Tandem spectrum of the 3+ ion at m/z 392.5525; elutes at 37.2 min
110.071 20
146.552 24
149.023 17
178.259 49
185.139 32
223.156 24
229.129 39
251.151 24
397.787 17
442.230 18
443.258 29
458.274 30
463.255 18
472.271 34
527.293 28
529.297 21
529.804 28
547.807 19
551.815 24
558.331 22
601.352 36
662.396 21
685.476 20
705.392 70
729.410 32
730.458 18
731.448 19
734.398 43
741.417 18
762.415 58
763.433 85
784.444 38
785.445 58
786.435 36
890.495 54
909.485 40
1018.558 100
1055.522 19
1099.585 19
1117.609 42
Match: HIFGYVRQR
Confidence: very strong
Lower-ranked matches: none close
Mass error: -0.2 ppm | Cleavages seen: 6 of 8 | Observed mass: 1174.636 Da | Order taken from the database: H1-I2, Y5-V6
Labelled peaks:
110.07: imm(H)
223.16: a2
251.15: b2
443.26: z3
463.26: y7 2+
472.27: c4
705.39: z5
734.40: c6
762.42: z6
890.50: c7
909.49: z7
1018.56: c8

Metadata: Source species: Homo sapiens. Protease digestion: not performed. Fragmentation used: EThcD.